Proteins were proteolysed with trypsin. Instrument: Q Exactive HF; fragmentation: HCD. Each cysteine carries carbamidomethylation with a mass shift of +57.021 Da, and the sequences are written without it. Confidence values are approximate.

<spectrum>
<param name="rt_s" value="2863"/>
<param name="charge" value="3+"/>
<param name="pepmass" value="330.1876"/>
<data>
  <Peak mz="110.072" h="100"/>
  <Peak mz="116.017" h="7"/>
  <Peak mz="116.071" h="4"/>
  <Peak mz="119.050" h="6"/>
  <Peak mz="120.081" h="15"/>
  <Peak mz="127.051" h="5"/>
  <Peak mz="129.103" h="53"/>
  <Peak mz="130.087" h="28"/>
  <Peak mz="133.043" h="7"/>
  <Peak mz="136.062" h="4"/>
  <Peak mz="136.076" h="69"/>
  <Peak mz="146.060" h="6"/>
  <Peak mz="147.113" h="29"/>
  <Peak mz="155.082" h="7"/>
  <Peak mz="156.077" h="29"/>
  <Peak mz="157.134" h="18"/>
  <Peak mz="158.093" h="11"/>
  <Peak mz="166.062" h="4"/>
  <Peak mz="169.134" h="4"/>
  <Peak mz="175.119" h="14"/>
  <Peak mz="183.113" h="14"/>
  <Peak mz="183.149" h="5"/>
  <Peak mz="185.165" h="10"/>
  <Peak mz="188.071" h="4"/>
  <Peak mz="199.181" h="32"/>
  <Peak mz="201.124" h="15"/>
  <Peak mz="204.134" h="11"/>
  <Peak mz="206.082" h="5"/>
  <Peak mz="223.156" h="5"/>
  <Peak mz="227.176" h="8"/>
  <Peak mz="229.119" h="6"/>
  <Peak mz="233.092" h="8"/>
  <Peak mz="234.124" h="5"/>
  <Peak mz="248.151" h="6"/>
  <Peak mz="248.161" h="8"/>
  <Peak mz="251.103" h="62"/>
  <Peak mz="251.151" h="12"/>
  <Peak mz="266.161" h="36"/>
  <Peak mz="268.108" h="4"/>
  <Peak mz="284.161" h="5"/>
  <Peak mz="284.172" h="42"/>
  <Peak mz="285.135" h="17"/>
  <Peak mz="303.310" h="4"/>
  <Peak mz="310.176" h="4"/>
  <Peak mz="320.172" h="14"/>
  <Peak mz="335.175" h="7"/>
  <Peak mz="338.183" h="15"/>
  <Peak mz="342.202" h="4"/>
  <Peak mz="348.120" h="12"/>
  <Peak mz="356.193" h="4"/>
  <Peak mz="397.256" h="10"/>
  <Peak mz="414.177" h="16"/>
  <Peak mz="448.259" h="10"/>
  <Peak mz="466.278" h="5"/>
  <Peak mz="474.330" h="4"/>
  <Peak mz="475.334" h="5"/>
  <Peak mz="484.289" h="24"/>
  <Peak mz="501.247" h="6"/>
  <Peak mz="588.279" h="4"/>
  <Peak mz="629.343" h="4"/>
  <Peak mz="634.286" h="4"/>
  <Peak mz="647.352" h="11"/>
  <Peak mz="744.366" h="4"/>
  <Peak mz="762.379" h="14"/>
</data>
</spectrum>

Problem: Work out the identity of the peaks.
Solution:
ion	m/z
Imm-H	110.072
Imm-Y	136.076
internal-YS	251.103
y1-H2O	129.103
y2	284.172
y2-H2O	266.161
a2	199.181
y1	147.113
y1-NH3	130.087
y4	484.289
internal-SLH	338.183
internal-SL	201.124
y6	762.379
internal-SL-H2O	183.113
internal-SLH-H2O	320.172
internal-LH	251.151
y5	647.352
y3	397.256
b2	227.176
internal-YS-H2O	233.092
internal-YSLH	501.247
internal-LD	229.119
internal-LH-CO	223.156
y4-H2O	466.278
y6-H2O	744.366
y5-H2O	629.343
b3	342.202

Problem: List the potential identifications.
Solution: LLDYSLHK - very strong